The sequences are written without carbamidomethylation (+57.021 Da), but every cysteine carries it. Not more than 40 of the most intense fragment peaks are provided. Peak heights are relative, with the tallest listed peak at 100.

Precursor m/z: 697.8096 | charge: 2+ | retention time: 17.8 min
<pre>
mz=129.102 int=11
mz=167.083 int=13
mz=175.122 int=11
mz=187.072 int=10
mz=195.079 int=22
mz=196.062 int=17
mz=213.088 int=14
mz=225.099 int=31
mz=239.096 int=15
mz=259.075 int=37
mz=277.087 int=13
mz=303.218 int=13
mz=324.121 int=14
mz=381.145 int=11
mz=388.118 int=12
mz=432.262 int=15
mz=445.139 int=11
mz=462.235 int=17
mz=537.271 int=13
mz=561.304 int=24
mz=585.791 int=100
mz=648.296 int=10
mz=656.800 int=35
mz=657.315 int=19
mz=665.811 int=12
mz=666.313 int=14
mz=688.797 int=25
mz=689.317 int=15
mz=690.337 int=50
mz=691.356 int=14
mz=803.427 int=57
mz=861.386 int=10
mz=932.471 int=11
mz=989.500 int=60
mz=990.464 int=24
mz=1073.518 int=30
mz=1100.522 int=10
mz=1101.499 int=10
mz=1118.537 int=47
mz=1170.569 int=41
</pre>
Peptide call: EM[Oxidation]EGELEEERK, 0.99
Chemical formula: C55H91N15O25S
Calculated monoisotopic mass: 1393.6031 Da
Error: +1.1 ppm
Matched intensity: 50%
Backbone bonds with an ion: 8 of 10
Neutral mass: 1393.605 Da
Fragment ions:
989.500 → y8
803.427 → y6
690.337 → y5
1118.537 → y9
259.075 → b2-H2O
688.797 → precursor-H2O++
561.304 → y4
432.262 → y3
213.088 → b2-CH4SO
666.313 → precursor-CH4SO++ isotope
277.087 → b2
303.218 → y2
665.811 → precursor-CH4SO++
388.118 → b3-H2O
129.102 → y1-H2O
932.471 → y7
445.139 → b4-H2O
187.072 → EG internal
1101.499 → y9-NH3
1100.522 → y9-H2O

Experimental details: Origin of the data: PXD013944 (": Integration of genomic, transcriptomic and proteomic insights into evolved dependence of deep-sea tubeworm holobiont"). Trophosome proteins extracted, separated by SDS-PAGE, in-gel trypsin digested; LC-MS/MS on LTQ Orbitrap; Mascot search against host and symbiont databases, emPAI quantitation. Experimental condition: organism: Paraescarpia echinospica with endosymbiont; material: trophosome; setting: deep-sea cold seep. The peptides come from proteins digested with trypsin. Run on LTQ Orbitrap.